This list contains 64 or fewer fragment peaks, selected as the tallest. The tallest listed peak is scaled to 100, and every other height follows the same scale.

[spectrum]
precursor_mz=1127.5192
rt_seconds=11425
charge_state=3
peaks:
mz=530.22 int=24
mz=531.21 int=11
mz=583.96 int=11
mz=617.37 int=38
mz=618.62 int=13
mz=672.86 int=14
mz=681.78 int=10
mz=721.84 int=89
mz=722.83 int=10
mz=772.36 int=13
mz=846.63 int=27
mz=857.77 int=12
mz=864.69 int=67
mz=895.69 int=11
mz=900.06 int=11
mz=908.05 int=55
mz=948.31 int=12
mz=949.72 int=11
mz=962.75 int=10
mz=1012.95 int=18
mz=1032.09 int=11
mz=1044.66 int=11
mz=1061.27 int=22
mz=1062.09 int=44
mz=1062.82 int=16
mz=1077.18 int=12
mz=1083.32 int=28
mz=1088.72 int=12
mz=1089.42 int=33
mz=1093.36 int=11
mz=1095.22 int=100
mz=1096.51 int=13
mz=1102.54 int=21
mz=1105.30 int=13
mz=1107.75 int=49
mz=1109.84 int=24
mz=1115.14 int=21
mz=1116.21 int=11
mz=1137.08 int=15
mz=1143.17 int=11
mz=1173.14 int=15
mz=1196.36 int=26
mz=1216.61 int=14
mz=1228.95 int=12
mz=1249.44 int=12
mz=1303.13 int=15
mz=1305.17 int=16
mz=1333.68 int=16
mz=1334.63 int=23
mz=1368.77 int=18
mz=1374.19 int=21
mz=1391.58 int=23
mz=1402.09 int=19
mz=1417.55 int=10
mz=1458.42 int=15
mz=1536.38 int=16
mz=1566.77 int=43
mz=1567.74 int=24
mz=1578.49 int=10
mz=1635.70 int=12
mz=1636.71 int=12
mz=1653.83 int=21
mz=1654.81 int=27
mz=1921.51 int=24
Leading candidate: (tmt)-GYSYFTGSS(ph)PPLSPSTPSES(ph)PTFSPGK(tmt), 50%; or (tmt)-GYSYFTGS(ph)SPPLSPSTPSES(ph)PTFSPGK(tmt), 15%; or (tmt)-GYSY(ph)FTGSSPPLSPSTPSES(ph)PTFSPGK(tmt), 10%
The peaks do not settle the modification site.
Observed mass: 3379.536 Da
Annotation for the leading candidate:
1095.22,precursor-H3PO4+++
721.84,y11++
864.69,y14++
908.05,y15++
1566.77,b12+
617.37,y4+
530.22,y3+
1567.74,b12+ iso1
1653.83,b13+
1333.68,b23-H3PO4++
772.36,y12++
948.31,b6+
531.21,y3+ iso1
962.75,y7+

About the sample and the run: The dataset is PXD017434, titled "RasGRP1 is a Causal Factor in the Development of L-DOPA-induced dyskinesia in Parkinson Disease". Derived from Mus musculus. Protease for the digest: trypsin. Acquisition details: instrument Orbitrap Fusion, fragmentation CID. Fragment tolerance: 0.5 m/z.